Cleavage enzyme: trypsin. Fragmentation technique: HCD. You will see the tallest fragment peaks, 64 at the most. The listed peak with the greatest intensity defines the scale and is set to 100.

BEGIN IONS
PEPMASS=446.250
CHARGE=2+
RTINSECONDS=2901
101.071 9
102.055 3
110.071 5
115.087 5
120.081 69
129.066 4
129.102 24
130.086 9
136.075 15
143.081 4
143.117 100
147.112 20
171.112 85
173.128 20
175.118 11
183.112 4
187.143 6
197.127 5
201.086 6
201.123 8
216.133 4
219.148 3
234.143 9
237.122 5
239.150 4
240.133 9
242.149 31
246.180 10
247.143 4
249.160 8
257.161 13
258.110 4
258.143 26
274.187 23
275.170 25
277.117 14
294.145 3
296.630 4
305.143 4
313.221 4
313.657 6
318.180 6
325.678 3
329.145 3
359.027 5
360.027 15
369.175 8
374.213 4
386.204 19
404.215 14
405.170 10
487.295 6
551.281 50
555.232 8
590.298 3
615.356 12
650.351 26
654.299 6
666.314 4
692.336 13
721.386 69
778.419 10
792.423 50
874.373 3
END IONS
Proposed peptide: VAAVFEQK
Reliability: 99%
Also possible: n/a
Formula: C41H66N10O12
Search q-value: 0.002
Specificity: one end was not made by the enzyme
Marked peaks: a2 = 143.117, b2 = 171.112, y6 = 721.386, immonium F = 120.081, y4 = 551.281, y7 = 792.423, b3 = 242.149, y2-NH3 = 258.143, y5 = 650.351, y2 = 275.170, y1-H2O = 129.102, y1 = 147.112, y3-H2O = 386.204, y3 = 404.215, internal-FE = 277.117, y2-H2O = 257.161, immonium Q = 101.071, y1-NH3 = 130.086, internal-AVF = 318.180, internal-AA-CO = 115.087, internal-VF = 247.143, internal-AA = 143.081, immonium E = 102.055, y5++ = 325.678, internal-VF-CO = 219.148